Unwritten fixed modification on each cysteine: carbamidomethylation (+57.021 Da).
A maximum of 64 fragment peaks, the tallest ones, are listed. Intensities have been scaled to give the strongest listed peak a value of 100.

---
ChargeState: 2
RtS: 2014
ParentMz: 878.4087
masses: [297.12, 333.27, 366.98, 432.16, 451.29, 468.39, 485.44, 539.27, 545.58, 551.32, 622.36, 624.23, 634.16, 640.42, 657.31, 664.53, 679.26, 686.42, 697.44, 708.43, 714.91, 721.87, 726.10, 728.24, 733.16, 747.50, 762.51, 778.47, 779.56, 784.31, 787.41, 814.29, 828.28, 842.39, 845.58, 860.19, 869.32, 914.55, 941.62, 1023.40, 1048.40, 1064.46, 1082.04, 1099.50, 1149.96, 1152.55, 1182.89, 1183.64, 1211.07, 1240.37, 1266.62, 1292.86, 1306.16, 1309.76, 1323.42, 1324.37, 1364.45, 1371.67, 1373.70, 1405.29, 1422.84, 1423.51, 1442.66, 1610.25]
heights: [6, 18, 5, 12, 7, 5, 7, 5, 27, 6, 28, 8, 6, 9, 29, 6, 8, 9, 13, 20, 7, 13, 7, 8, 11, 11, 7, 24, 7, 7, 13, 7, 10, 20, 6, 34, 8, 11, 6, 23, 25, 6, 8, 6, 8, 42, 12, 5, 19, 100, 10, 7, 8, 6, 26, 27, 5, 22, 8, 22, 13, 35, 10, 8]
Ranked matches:
1) EALAMGCDEAYLVSAR: 99%
Modifications: only the fixed ones
Chemical formula: C73H118N20O26S2
Mass error: +3.5 ppm
Share of listed intensity explained: 41%
Cleavages seen: 8 of 15
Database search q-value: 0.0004
Neutral mass: 1754.803 Da
Order not shown by the fragments: E1-A2, G6-C7, D8-A10, Y11-L12, S14-R16
Ion assignments: 297.12 is b3-NH3 | 333.27 is y3 | 366.98 is b4-H2O | 432.16 is y4 | 686.42 is y12++ | 708.43 is y6 | 721.87 is y13++ | 733.16 is b7 | 762.51 is y7-NH3 | 778.47 is y14++ | 869.32 is parent-H2O++ | 1023.40 is y9 | 1048.40 is b10 | 1240.37 is y11 | 1324.37 is b12 | 1371.67 is y12 | 1423.51 is b13 | 1442.66 is y13

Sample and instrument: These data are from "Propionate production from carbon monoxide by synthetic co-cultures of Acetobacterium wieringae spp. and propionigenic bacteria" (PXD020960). Species listed for the study: Acetobacterium wieringae and Anaerotignum neopropionicum DSM 3847. The sample: strain: Acetobacterium wieringae strain JM + Anaerotignum neopropionicum DSM 3847; material: cell pellet; treatment: carbon monoxide with 20 mM acetate; medium: basal medium with 1 mM formate, 0.1 g/L yeast extract, 20 mM acetate, CO/N2/CO2 (50:30:20) headspace; time: day 15; extract: SDS lysate, in-gel trypsin digest; fraction: gel slice 2. The peptides come from proteins digested with trypsin. Precursors were fragmented using CID; instrument: LTQ Orbitrap. Fragment m/z values are accurate only to about 0.5.